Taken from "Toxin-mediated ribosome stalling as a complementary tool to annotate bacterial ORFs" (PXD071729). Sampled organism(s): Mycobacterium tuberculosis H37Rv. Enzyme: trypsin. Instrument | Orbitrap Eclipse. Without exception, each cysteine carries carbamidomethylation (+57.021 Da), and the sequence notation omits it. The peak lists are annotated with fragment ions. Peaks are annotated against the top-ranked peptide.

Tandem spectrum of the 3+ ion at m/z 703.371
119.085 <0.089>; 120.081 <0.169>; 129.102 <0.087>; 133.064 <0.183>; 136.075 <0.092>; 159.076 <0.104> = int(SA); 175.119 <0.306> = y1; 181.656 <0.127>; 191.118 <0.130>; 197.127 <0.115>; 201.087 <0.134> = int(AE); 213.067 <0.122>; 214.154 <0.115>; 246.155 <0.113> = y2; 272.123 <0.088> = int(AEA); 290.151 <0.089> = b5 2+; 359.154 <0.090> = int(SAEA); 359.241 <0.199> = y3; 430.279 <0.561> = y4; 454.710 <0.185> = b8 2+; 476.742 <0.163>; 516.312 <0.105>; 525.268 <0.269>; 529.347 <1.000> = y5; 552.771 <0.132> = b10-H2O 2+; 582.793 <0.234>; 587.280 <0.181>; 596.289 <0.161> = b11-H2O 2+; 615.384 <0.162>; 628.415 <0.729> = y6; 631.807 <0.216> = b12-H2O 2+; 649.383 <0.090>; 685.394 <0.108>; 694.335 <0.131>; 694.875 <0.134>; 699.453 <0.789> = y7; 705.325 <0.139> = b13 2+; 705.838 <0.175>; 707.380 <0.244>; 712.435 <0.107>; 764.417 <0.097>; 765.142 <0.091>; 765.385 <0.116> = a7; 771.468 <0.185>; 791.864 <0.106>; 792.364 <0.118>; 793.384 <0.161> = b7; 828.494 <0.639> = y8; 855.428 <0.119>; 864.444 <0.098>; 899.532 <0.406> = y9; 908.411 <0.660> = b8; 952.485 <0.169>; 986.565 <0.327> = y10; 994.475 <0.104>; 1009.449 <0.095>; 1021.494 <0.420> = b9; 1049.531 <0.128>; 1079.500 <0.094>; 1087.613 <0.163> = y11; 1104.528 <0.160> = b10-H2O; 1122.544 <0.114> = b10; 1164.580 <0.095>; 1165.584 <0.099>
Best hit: IAEQHDVDITSAEAVVALAR (prob. 99%)
Elemental formula: C90H150N26O32 | Calculated mass: 2107.0909 Da | Stretches of unproven order: I1-H5, D6-V7